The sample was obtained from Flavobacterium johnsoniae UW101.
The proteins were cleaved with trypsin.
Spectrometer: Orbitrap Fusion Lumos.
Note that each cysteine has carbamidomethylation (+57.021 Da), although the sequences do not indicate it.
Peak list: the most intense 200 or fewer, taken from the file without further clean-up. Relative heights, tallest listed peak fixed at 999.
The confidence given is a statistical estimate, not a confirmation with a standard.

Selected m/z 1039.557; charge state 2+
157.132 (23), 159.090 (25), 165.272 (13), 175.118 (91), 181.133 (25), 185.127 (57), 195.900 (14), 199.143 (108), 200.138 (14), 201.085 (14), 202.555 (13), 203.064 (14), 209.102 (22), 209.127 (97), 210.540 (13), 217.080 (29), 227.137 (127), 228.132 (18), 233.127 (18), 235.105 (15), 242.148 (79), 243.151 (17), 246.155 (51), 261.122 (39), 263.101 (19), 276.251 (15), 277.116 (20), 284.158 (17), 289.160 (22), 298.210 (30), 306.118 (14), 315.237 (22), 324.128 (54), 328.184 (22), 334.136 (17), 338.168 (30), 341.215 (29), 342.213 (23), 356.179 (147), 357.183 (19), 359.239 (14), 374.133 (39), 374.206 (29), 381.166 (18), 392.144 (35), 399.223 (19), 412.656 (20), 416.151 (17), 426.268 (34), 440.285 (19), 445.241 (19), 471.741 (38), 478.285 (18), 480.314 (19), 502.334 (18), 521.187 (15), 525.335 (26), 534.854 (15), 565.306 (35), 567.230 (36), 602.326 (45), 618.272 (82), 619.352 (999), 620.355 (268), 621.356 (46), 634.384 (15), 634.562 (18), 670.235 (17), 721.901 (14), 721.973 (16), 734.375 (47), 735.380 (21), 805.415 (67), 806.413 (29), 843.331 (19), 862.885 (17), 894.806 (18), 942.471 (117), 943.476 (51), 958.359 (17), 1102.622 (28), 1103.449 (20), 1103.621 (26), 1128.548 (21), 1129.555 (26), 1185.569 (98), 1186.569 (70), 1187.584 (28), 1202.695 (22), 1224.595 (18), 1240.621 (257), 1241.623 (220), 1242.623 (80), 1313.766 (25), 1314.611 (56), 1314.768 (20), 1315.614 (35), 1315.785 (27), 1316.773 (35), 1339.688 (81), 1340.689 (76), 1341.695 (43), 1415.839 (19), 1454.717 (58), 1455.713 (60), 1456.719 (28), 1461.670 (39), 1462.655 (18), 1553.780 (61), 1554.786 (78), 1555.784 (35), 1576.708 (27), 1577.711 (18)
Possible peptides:
* ALLQVVDVPSYNTILYGGR (99%)
PTMs: none
Chemical formula: C95H152N24O28
Theoretical neutral mass: 2077.1208 Da
Explained intensity: 25%
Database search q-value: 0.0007
Species: Flavobacterium johnsoniae
Neutral mass: 2077.099 Da
Stretches of unproven order: A1-L2, P9-I14, L15-Y16
Annotated peaks: 157.13 is a2, 175.12 is y1, 185.13 is b2, 289.16 is y3, 298.21 is b3, 426.27 is b4, 525.34 is b5, 565.31 is y5, 1240.62 is y11, 1241.62 is y11 isotope, 1242.62 is y11 2nd isotope, 1339.69 is y12, 1340.69 is y12 isotope, 1341.70 is y12 2nd isotope, 1454.72 is y13, 1455.71 is y13 isotope, 1456.72 is y13 2nd isotope, 1553.78 is y14, 1554.79 is y14 isotope, 1555.78 is y14 2nd isotope